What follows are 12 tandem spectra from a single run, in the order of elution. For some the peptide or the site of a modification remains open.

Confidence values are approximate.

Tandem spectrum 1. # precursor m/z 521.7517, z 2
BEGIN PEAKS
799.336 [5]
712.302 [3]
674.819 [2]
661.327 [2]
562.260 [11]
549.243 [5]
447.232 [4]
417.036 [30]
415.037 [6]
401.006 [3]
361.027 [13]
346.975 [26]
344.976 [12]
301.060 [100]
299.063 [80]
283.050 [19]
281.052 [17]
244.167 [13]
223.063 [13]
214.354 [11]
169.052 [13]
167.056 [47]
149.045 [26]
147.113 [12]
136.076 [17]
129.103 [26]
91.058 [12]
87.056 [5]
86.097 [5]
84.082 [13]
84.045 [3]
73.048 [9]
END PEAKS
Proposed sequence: YRNDYSPK
Conf.: favoured, 80%
Fragment assignments: 84.082 (imm(K-NH3)), 87.056 (imm(N)), 129.103 (y1-H2O), 136.076 (imm(Y)), 147.113 (y1), 244.167 (y2), 549.243 (b4), 712.302 (b5), 799.336 (b6)

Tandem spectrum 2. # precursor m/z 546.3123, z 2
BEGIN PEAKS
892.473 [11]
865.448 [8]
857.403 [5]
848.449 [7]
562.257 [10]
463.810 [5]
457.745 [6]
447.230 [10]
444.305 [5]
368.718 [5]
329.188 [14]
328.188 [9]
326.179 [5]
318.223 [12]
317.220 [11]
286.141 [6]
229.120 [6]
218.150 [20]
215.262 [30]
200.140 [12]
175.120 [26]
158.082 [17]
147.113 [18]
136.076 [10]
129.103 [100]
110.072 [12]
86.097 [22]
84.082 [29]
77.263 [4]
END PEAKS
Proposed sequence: no confident match

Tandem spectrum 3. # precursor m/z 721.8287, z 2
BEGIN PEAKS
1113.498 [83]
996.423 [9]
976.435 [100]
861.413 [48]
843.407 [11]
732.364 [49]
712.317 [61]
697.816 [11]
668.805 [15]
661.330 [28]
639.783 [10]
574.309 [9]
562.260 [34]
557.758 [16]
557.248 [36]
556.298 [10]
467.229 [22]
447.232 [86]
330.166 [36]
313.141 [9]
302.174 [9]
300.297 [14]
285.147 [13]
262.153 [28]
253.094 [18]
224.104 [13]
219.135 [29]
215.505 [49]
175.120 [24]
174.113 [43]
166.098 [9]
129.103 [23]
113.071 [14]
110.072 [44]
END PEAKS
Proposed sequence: no peptide assigned

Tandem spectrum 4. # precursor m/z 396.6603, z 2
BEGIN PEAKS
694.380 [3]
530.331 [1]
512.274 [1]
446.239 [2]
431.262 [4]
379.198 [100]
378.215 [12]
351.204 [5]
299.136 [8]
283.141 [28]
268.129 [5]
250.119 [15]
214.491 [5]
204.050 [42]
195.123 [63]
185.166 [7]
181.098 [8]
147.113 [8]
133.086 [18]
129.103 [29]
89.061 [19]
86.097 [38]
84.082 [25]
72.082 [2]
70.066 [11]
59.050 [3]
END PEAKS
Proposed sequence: unknown

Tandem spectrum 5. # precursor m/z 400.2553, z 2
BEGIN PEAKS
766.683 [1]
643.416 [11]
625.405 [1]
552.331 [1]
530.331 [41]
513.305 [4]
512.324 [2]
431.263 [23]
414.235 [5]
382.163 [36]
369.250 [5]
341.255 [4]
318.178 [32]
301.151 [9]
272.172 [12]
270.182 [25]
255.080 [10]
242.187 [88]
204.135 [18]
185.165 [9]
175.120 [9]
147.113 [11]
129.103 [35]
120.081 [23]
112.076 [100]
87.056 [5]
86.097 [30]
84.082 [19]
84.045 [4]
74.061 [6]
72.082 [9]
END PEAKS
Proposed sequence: VGLVNAVK
Conf.: probable, 85%
PTMs: none; Share of listed intensity explained: 53%; Stretches of unproven order: V1-G2, N5-V7
Fragment assignments: 72.082 (imm(V)), 84.082 (imm(K-NH3)), 86.097 (imm(L/I)), 87.056 (imm(N)), 129.103 (a2), 147.113 (y1), 242.187 (a3), 270.182 (b3), 341.255 (a4), 369.250 (b4), 414.235 (y4-NH3), 431.263 (y4), 513.305 (y5-NH3), 530.331 (y5), 643.416 (y6)

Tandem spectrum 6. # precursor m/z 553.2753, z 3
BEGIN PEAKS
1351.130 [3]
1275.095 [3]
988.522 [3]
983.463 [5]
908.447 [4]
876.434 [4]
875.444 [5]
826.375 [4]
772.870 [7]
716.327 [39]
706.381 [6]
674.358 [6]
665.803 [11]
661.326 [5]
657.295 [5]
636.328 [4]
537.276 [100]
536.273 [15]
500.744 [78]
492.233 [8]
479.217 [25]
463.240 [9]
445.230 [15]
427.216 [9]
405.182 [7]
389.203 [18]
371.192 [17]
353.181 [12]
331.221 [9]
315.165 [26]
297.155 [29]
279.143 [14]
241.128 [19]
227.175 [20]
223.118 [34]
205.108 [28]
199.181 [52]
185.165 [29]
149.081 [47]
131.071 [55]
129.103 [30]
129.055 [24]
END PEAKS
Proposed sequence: ILTNTDPNDDVERR
Conf.: probable, 90%
PTMs: none; Share of listed intensity explained: 29%; Protein: Glycophorin-binding protein 130 (GBP130, Q8I6U8); Taxon: Plasmodium falciparum; Stretches of unproven order: N4-D6, P7-D9, D10-E12
Fragment assignments: 199.181 (a2), 227.175 (b2), 331.221 (y2), 492.233 (y8-NH3++), 500.744 (y8++), 657.295 (y11-NH3++), 665.803 (y11++), 674.358 (y5), 716.327 (y12++), 772.870 (y13++), 983.463 (y8-NH3)

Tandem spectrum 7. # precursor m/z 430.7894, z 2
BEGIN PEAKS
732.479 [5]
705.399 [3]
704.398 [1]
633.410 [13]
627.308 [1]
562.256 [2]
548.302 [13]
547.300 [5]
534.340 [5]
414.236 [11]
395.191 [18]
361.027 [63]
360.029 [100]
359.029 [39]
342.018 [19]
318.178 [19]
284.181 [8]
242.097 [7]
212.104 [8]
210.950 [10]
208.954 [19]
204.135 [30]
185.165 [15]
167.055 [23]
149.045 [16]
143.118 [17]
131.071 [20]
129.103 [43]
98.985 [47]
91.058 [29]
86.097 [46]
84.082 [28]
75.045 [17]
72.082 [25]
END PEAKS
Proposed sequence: KVVFVIR
Conf.: favoured, 80%
Fragment assignments: 72.082 (imm(V)), 84.082 (imm(K-NH3)), 86.097 (imm(L/I)), 534.340 (y4), 633.410 (y5), 732.479 (y6)

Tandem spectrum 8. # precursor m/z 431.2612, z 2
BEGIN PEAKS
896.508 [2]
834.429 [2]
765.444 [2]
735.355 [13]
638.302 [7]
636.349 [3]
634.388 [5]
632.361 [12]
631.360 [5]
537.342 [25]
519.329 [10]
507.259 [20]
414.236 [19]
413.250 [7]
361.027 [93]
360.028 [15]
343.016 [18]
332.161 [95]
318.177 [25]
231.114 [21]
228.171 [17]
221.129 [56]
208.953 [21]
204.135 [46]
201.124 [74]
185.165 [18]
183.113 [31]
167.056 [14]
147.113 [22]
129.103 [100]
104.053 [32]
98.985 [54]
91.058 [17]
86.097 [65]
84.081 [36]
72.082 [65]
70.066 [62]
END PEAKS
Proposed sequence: no peptide assigned

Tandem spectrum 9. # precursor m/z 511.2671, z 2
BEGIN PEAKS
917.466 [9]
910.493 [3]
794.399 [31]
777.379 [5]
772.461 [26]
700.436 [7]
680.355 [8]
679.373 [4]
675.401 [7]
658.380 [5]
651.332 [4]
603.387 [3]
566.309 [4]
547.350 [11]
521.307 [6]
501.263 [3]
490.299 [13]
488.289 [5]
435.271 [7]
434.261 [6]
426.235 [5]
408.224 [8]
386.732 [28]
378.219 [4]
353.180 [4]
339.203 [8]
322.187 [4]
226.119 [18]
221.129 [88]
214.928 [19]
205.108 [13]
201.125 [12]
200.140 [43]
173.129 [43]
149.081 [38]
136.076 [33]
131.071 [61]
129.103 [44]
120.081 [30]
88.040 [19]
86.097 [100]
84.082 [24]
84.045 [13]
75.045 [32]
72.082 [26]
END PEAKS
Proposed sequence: NINNMLFR
Conf.: probable, 85%
PTMs: none; Share of listed intensity explained: 26%; Protein: Uncharacterized protein (PF3D7_1206800, Q8I5X7); Taxon: Plasmodium falciparum; Stretches of unproven order: N1-I2, F7-R8
Fragment assignments: 86.097 (imm(L/I)), 120.081 (imm(F)), 200.140 (a2), 322.187 (y2), 435.271 (y3), 566.309 (y4), 680.355 (y5), 777.379 (y6-NH3), 794.399 (y6)

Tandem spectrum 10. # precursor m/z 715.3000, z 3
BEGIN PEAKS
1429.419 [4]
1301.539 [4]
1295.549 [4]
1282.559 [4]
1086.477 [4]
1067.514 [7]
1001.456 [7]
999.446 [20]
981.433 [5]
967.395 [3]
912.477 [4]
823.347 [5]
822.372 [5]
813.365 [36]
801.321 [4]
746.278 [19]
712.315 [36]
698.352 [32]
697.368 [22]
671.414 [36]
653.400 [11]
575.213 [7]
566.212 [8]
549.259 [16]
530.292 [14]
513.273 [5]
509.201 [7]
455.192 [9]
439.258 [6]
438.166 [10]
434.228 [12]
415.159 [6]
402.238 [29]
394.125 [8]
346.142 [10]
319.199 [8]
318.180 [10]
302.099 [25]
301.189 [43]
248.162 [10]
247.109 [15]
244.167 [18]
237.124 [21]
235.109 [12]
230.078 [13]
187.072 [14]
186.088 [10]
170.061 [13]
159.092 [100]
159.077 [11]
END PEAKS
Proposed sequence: no confident match

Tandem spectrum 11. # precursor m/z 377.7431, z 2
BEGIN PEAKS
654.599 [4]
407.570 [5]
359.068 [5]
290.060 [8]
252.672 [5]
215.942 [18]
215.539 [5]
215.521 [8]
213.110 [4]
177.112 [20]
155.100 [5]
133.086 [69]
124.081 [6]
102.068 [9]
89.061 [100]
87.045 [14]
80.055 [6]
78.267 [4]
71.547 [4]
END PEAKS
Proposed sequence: unidentified

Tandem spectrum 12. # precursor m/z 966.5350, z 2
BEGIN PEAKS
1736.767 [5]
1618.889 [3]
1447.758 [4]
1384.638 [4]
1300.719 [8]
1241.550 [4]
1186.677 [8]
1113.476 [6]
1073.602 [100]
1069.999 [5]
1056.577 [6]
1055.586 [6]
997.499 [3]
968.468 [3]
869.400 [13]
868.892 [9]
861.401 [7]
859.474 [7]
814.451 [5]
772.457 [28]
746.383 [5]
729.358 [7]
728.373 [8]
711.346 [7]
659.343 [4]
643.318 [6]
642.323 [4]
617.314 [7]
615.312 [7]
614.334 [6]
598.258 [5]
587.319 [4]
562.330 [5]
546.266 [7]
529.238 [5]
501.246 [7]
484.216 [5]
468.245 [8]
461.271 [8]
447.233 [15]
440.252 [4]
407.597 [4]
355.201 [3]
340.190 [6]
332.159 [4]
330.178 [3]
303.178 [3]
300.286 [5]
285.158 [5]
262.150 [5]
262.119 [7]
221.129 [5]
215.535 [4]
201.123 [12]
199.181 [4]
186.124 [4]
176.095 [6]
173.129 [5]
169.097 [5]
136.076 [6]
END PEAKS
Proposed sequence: LSIGNFNIPGFPLTSLNK
Conf.: probable, 90%
PTMs: none; Share of listed intensity explained: 53%; Protein: Zinc finger protein, putative (PF3D7_0517900, C0H4E5); Taxon: Plasmodium falciparum; Stretches of unproven order: L1-S2, G4-F6, P9-F11, P12-L13, S15-K18
Fragment assignments: 173.129 (a2), 201.123 (b2), 262.119 (NF internal), 285.158 (IGN internal), 461.271 (y4), 468.245 (b5-NH3), 562.330 (y5), 614.334 (b6-H2O), 615.312 (b6-NH3), 728.373 (b7-H2O), 729.358 (b7-NH3), 746.383 (b7), 772.457 (y7), 859.474 (b8), 1055.586 (y10-H2O), 1056.577 (y10-NH3), 1073.602 (y10), 1186.677 (y11), 1300.719 (y12), 1618.889 (y15)

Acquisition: The sample was taken from Plasmodium falciparum 3D7. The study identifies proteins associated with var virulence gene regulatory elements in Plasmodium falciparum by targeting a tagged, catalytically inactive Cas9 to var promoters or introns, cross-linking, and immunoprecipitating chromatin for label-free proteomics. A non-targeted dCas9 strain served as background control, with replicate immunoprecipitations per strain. Formaldehyde cross-linked ring-stage parasites, nuclear chromatin sonicated, anti-HA immunoprecipitation of dCas9-3HA, on-bead trypsin/LysC digestion, C18 StageTip desalting; nanoLC-MS/MS data-dependent label-free on Q Exactive HF-X. Sample conditions: strain: 3D7. Proteolysis: trypsin. Measured on Q Exactive HF-X (HCD).